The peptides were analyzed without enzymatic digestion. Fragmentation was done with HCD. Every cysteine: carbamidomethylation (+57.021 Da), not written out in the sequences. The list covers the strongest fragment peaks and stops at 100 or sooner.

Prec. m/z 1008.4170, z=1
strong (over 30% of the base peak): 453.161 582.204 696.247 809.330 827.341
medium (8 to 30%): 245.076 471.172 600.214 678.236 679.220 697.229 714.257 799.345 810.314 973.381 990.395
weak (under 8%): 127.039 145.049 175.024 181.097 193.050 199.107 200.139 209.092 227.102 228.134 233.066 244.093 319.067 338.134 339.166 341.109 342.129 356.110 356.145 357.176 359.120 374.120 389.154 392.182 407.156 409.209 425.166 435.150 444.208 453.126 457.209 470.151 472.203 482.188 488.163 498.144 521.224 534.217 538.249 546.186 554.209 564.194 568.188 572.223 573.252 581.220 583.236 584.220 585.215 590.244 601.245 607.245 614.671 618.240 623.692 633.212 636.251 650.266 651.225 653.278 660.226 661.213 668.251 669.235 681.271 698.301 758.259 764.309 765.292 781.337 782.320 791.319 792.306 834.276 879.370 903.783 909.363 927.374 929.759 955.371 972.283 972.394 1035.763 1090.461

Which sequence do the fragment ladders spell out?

The precursor at m/z 1008.4170, charge 1+, has a neutral mass of 1007.410 Da.

For the y series, read from the C-terminus and start from water plus a proton (19.018):
y(n) 409.209: +390.191 = an unassigned stretch
y(n) 538.249: +129.040 = E
y(n) 653.278: +115.029 = D
y(n) 782.320: +129.042 = E
y(n) 879.370: +97.050 = P
From the last y ion to the intact peptide (MH+): 129.05 = E

From the N-terminus, the b series, with one proton (1.007) as its origin:
b2 227.102: +226.095 = tentatively E + P, order unknown
b3 356.145: +129.043 = E
b4 471.172: +115.027 = D
b5 600.214: +129.042 = E
b6 714.257: +114.043 = N
b7 827.341: +113.084 = L/I
MH+ minus water minus the last b ion: 163.07 = Y

We match the spectrum to EPEDENLY, calculated mass 1007.408 Da. The steps do not tell L from I, so the letters chosen there are not shown by the ladders.

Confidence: 0.99
Peak labels: 409.209: y3+ | 538.249: y4+ | 653.278: y5+ | 782.320: y6+ | 879.370: y7+ | 227.102: b2+ | 356.145: b3+ | 471.172: b4+ | 600.214: b5+ | 714.257: b6+ | 827.341: b7+ | 521.224: y4-NH3+ | 636.251: y5-NH3+ | 764.309: y6-H2O+ | 765.292: y6-NH3+ | 453.161: b4-H2O+ | 582.204: b5-H2O+ | 696.247: b6-H2O+ | 697.229: b6-NH3+ | 809.330: b7-H2O+ | 810.314: b7-NH3+ | 199.107: a2+ | 572.223: a5+ | 799.345: a7+ | 990.395: parent-H2O+ | 200.139: NL-CO internal | 228.134: NL internal | 244.093: EN internal | 245.076: ED internal | 339.166: ENL-H2O internal | 341.109: DEN-H2O internal | 342.129: PED internal | 356.110: EDE-H2O internal | 357.176: ENL internal | 359.120: DEN internal | 374.120: EDE internal | 472.203: DENL internal | 488.163: EDEN internal | 585.215: PEDEN internal | 698.301: PEDENL internal